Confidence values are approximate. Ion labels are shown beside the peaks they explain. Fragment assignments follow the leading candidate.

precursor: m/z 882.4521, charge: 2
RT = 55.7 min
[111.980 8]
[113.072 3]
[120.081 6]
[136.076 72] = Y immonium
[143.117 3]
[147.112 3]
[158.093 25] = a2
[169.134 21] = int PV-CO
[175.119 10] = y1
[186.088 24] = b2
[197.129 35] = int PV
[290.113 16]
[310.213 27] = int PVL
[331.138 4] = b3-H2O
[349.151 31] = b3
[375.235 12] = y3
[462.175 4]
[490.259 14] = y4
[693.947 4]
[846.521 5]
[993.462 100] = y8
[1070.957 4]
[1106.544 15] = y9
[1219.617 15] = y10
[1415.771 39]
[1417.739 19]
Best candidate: NAYPVLLPQYDDSIR
Probability: 0.99
Close rivals: none in contention
Mods: none | Chemical formula: C80H122N20O25 | Precursor error: +0.4 ppm | Intensity explained: 78% | Cleavages seen: 8 of 14 | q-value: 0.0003 | Protein match: Flagellar Assembly Protein A N-terminal region domain-containing protein (TPE_0147, S5ZXB0) | Location: 415-429 | Order not shown by the fragments: N1-A2, P4-V5, P8-D11, S13-I14

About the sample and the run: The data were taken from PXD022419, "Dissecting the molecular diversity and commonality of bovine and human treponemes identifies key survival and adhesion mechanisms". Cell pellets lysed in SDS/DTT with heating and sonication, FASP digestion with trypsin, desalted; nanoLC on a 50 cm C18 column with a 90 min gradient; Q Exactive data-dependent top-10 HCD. Recorded for this sample: organism: Treponema pedis; material: cell pellet. Cleaved with trypsin. Acquisition instrument: Q Exactive.